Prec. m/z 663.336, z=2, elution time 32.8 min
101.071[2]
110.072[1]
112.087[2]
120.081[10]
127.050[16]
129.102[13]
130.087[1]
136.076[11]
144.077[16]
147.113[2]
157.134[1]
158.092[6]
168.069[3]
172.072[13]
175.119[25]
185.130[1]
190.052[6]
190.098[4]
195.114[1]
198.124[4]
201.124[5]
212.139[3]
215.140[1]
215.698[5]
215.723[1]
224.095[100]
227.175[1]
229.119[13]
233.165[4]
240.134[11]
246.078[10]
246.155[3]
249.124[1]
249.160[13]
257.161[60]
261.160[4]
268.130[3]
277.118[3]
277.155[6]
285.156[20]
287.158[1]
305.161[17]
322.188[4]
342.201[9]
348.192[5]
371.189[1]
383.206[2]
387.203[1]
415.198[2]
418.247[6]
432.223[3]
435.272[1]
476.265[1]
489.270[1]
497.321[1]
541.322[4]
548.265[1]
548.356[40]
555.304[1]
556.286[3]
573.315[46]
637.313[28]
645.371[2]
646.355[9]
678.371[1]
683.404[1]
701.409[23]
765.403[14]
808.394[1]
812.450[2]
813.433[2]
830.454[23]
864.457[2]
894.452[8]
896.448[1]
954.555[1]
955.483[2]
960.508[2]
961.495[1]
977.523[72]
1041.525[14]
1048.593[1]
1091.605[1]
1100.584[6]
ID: [Carbamidomethyl]-NIFEKPFM[Oxidation]AR
Reliability: fair
Could also be: [Carbamidomethyl]-NIFEKP[Oxidation]FMAR, speculative
The fragments leave the site open.
Source protein: Lactadherin (Mfge8, P21956) | Organism: Mus musculus
Explained peaks (top candidate): 175.119 (y1); 246.155 (y2); 637.313 (y5); 765.403 (y6); 383.206 (y6^2+); 894.452 (y7); 1041.525 (y8); 172.072 (b1); 285.156 (b2); 432.223 (b3); 158.092 (y1-17); 476.265 (y4-64); 573.315 (y5-64); 701.409 (y6-64); 830.454 (y7-64); 977.523 (y8-64); 268.130 (b2-17); 415.198 (b3-17); 144.077 (a1); 257.161 (a2); 112.087 (imm. R-17); 120.081 (imm. F)

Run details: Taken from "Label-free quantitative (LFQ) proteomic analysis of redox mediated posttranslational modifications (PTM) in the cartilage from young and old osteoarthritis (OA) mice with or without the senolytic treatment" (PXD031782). The specimen is from Mus musculus. The sample: strain: C57BL/6; material: knee joint cartilage; health: osteoarthritis (anterior cruciate ligament transection). For digestion, trypsin was used. Tandem mass spectra were obtained on Q Exactive HF.